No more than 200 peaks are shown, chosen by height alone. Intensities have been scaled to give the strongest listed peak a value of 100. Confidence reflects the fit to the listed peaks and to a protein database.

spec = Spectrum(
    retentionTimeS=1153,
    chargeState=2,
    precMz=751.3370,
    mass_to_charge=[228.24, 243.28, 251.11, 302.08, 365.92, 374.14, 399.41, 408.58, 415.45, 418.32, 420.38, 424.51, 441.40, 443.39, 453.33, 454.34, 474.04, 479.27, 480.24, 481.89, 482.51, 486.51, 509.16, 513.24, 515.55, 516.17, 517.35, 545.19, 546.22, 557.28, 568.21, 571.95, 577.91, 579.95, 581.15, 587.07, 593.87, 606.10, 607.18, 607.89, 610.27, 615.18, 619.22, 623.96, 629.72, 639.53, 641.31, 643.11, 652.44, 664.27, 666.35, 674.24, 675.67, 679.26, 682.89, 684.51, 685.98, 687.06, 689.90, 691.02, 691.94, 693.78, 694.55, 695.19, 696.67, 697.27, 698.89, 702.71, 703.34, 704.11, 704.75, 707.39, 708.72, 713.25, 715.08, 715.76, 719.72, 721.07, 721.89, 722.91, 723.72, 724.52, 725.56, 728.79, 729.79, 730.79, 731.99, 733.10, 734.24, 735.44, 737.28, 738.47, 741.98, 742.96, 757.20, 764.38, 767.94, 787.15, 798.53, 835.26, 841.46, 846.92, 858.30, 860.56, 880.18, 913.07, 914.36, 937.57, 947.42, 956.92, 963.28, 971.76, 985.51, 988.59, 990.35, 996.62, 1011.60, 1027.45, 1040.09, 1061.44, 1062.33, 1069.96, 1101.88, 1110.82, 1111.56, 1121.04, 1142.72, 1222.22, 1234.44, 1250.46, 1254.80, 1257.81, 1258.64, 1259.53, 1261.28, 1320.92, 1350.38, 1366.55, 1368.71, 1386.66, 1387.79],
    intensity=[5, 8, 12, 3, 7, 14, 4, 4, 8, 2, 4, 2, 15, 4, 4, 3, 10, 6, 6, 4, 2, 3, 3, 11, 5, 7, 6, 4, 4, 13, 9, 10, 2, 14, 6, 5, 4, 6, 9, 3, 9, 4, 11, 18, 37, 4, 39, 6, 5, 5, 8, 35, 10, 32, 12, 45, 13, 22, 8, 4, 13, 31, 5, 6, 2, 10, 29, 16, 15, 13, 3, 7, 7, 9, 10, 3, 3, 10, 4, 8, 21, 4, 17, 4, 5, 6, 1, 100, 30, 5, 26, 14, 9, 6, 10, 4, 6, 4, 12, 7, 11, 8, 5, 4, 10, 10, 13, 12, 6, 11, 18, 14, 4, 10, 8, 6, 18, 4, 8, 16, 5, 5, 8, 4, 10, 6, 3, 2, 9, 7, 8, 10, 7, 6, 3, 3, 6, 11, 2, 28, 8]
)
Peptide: LKQAAEQEEDDEP (99%)
Modifications: none; Formula: C61H96N16O28; Theoretical neutral mass: 1500.6580 Da; Mass error: +1.0 ppm; Explained intensity: 23%; Bonds covered: 8 of 12; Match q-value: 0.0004; Organism: Escherichia coli; Neutral mass: 1500.659 Da
Fragment ions:
- 733.10: y6
- 990.35: y8
- 1061.44: y9
- 441.40: b4
- 641.31: b6
- 1027.45: b9
- 1142.72: b10
- 629.72: b11(2+)
- 1386.66: b12
- 693.78: b12(2+)
- 1368.71: b12-H2O
- 734.24: y6 iso1
- 1062.33: y9 iso1
- 1387.79: b12 iso1

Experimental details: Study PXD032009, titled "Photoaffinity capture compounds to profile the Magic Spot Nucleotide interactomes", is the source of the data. Species in the dataset: Escherichia coli and Salmonella enterica subsp. enterica serovar Typhimurium. The protein sample was treated with trypsin for digestion. The fragment scans are low resolution (about ±0.5 m/z).